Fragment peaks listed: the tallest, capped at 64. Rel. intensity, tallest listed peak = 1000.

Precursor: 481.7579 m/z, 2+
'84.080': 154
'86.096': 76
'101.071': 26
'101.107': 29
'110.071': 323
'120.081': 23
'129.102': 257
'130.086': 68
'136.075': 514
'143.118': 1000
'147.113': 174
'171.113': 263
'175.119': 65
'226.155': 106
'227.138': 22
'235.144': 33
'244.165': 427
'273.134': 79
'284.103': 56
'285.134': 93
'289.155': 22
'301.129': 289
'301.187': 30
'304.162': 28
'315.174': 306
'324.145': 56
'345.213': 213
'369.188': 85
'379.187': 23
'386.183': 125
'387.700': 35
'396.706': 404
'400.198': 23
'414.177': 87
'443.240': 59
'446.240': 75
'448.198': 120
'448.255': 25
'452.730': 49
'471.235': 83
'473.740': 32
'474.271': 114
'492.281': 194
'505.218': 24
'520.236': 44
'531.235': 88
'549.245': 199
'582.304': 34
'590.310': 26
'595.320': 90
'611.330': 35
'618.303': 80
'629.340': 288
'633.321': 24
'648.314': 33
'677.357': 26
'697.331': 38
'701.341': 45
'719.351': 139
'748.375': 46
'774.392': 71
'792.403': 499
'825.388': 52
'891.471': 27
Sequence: AVYHFTPK
Match probability: 99%
Modified residues: none
Calculated mass: 961.5022 Da
Backbone bonds with an ion: 7 of 7
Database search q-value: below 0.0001
Observed mass: 961.501 Da
Ion assignments:
m/z 84.080: K-17 immonium
m/z 101.107: K immonium
m/z 110.071: H immonium
m/z 120.081: F immonium
m/z 129.102: y1-18
m/z 130.086: y1-17
m/z 136.075: Y immonium
m/z 143.118: a2
m/z 147.113: y1
m/z 171.113: b2
m/z 226.155: y2-18
m/z 227.138: y2-17
m/z 244.165: y2
m/z 273.134: int(YH-28)
m/z 285.134: int(HF)
m/z 301.129: int(YH)
m/z 315.174: y5(2+)
m/z 345.213: y3
m/z 386.183: int(HFT)
m/z 387.700: y6-18(2+)
m/z 396.706: y6(2+)
m/z 400.198: int(VYH)
m/z 443.240: a4
m/z 446.240: y7(2+)
m/z 448.198: int(YHF)
m/z 471.235: b4
m/z 474.271: y4-18
m/z 492.281: y4
m/z 549.245: int(YHFT)
m/z 590.310: a5
m/z 611.330: y5-18
m/z 618.303: b5
m/z 629.340: y5
m/z 701.341: b6-18
m/z 719.351: b6
m/z 774.392: y6-18
m/z 792.403: y6
m/z 891.471: y7

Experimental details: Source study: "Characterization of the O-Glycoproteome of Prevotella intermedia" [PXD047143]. Species of origin: Prevotella intermedia ATCC 25611 = DSM 20706. Sample conditions: strain: ATCC 25611. The peptides result from digestion with trypsin. For these measurements the instrument was Orbitrap Fusion Lumos.